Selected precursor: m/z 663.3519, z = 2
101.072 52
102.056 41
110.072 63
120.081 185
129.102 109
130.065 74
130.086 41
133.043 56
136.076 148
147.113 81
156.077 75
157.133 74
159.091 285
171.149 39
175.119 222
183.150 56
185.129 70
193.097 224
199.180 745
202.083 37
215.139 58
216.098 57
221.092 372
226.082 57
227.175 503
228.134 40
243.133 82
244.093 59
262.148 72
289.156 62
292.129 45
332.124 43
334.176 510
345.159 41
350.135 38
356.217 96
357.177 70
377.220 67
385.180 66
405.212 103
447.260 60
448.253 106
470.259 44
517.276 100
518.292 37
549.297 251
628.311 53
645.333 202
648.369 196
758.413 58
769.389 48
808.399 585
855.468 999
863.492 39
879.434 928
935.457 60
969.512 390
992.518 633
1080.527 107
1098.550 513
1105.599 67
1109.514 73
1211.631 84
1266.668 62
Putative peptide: GYILAC[Carbamidomethyl]VTSVSR
P(correct): 90%
Modifications: carbamidomethylation on C6
Chemical formula: C57H96N16O18S
Theoretical neutral mass: 1324.6809 Da
Error: +6.3 ppm
Neutral mass: 1324.689 Da
Order not shown by the fragments: G1-Y2, S9-V10
Assignments:
  133.043 imm C(cam)
  136.076 imm Y
  157.133 internal LA-CO
  175.119 y1
  185.129 internal LA
  193.097 a2
  199.180 internal IL-CO
  221.092 b2
  227.175 internal IL
  262.148 y2
  334.176 b3
  345.159 internal LAC[Carbamidomethyl]
  447.260 b4
  448.253 y4
  518.292 b5
  549.297 y5
  648.369 y6
  808.399 y7
  879.434 y8
  992.518 y9
  1105.599 y10

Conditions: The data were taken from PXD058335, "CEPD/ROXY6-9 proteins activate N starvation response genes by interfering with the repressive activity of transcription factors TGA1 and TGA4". Taxonomy: Arabidopsis thaliana. Roots labeled with 150 µM biotin for 1 h; streptavidin bead enrichment of biotinylated proteins, SDS-PAGE in-gel trypsin digest, C18 StageTip cleanup; nanoLC-MS/MS on Q Exactive HF, DDA top10 HCD. Sample conditions: strain: Col-0; material: root; treatment: biotin 150 µM, 1 h; extract: streptavidin pull-down of biotinylated proteins. Proteins were digested with trypsin. Analysis was carried out on Q Exactive HF. The software merged each recognised isotope cluster into one peak at charge 1.